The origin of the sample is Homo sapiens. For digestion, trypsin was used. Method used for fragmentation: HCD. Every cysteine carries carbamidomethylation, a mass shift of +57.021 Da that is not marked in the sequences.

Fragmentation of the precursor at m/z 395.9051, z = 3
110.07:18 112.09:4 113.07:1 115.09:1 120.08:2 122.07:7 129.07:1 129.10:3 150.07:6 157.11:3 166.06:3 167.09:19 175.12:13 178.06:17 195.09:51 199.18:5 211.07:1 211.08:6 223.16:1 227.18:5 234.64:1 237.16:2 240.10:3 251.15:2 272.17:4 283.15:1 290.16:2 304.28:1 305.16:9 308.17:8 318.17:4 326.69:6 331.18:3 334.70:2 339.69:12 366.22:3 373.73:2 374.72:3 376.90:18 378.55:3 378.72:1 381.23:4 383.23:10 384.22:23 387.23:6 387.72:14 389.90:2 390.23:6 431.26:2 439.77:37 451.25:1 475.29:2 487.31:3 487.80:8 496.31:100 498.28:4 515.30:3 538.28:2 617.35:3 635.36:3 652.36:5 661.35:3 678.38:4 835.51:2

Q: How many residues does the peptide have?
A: Length: 10 residues.

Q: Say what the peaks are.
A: 175.12 [y1 +R], 272.17 [y2 +P], 515.30 [y4 +SR], 652.36 [y5 +H], 326.69 [y5++], 383.23 [y6++ +I], 439.77 [y7++ +L], 496.31 [y8++ +L], 376.90 [y9+++ +H], 195.09 [b2 +GH], 308.17 [b3 +L], 157.11 [y1-H2O], 498.28 [y4-NH3], 318.17 [y5-NH3++], 374.72 [y6-NH3++], 431.26 [y7-NH3++], 487.31 [y8-H2O++], 487.80 [y8-NH3++], 290.16 [b3-H2O], 167.09 [a2], 389.90 [prec-H2O+++], 390.23 [prec-NH3+++], 199.18 [LL-CO internal], 223.16 [HL-CO internal], 227.18 [LL internal], 251.15 [HL internal], 110.07 [immonium H], 112.09 [immonium R-NH3]

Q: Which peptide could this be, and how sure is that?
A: GHLLIHSRPR
P(correct): 99%